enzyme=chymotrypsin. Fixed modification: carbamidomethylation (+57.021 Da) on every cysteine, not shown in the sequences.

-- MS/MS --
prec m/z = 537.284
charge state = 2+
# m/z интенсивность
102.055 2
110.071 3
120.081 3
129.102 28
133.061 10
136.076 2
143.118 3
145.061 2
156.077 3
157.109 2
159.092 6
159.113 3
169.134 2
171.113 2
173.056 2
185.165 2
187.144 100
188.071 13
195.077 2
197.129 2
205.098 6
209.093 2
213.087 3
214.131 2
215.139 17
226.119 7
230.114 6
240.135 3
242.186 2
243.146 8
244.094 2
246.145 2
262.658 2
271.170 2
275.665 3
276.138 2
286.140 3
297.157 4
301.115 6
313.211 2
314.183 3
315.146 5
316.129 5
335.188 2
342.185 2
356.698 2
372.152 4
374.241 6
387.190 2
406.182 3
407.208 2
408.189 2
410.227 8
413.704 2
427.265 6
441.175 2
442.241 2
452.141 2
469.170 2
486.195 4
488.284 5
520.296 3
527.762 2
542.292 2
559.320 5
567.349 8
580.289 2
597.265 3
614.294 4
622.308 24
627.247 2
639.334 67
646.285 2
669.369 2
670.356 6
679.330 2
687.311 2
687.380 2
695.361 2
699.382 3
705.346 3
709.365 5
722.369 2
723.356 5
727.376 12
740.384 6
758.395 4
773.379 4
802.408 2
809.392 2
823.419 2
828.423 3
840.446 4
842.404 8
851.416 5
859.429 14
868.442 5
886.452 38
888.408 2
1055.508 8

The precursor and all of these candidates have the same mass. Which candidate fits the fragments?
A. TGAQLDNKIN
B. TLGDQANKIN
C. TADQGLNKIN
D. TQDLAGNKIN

Chosen: B (TLGDQANKIN).

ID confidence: confident
Identified fragments: 133.06: y1+ +N; 246.15: y2+ +I; 374.24: y3+ +K; 488.28: y4+ +N; 559.32: y5+ +A; 687.38: y6+ +Q; 802.41: y7+ +D; 859.43: y8+ +G; 215.14: b2+ +TL; 387.19: b4+ +GD; 828.42: b8+; 542.29: y5-NH3+; 670.36: y6-NH3+; 842.40: y8-NH3+; 197.13: b2-H2O+; 187.14: a2+; 286.14: int(LGD); 301.12: int(GDQ); 314.18: int(ANK); 372.15: int(GDQA); 427.27: int(ANKI); 442.24: int(QANK)